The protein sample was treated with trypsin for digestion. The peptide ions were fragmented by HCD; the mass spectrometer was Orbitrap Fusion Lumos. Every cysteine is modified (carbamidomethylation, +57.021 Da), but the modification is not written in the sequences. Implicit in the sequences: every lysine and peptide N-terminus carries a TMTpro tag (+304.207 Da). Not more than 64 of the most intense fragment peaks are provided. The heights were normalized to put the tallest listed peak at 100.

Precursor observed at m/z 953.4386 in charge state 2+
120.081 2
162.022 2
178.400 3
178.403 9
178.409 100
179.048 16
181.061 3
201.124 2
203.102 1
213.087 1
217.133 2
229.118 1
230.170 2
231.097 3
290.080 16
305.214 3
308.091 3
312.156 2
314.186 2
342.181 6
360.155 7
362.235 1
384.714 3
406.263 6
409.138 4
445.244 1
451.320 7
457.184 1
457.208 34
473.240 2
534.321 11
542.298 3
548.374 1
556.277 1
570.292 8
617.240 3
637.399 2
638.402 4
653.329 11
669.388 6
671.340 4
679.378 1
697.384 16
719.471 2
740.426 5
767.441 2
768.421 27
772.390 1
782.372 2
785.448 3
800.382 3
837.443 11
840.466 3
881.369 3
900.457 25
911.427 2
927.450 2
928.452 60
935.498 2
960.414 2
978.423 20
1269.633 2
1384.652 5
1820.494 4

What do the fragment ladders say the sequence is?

Converting the precursor at m/z 953.4386 (2+) to neutral mass gives 1904.863 Da.

Start at 19.018 (water plus a proton) and follow the y series from the C-terminus:
y1 179.048: +160.030 = C(+57.02)
y2 308.091: +129.043 = E
y3 409.138: +101.047 = T
y 881.369: +472.231 = an unassigned stretch
y 978.423: +97.054 = P
What is left from the last y ion to MH+: 927.45 = an unassigned stretch

b series, N-terminal residue first, counted from a proton (1.007):
b1 406.263: +405.256 = T with the terminal +304.21
b2 534.321: +128.058 = Q
b3 697.384: +163.063 = Y
b4 768.421: +71.037 = A
b5 928.452: +160.031 = C(+57.02)
b 1269.633: +341.181 = an unassigned stretch
b 1384.652: +115.019 = D

b 1269.633 plus y 881.369 differs from the neutral mass plus two protons by 244.12 = a gap consistent with F + P, or L/I + M
b 1384.652 plus y 409.138 differs from the neutral mass plus two protons by 113.09 = L/I

The steps fix TQYACP<244.12>DLTEC, where a mass stands for residues that they leave open. Read L as L or I.

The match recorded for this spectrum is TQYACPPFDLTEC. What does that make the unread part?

- PF: calculated 244.121, observed 244.12
The peptide's calculated mass is 1904.861 Da.

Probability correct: 99%
Fragment matches: b5 at 928.452, internal-PPFD at 457.208, b4 at 768.421, a5 at 900.457, y8 at 978.423, y1 at 179.048, b3 at 697.384, y2-H2O at 290.080, b2 at 534.321, internal-PPFDL at 570.292, internal-PFD at 360.155, internal-PPF at 342.181, b1 at 406.263, a3 at 669.388, b9 at 1384.652, a4 at 740.426, y3 at 409.138, internal-PPFDLT at 671.340, y2 at 308.091, internal-TE at 231.097, y7 at 881.369, tag ion at 305.214, b5-NH3 at 911.427, y8-H2O at 960.414, b8 at 1269.633, F immonium at 120.081, internal-DL-CO at 201.124, internal-PFDL at 473.240, internal-TE-CO at 203.102, internal-TE-H2O at 213.087, internal-DL at 229.118, b3-H2O at 679.378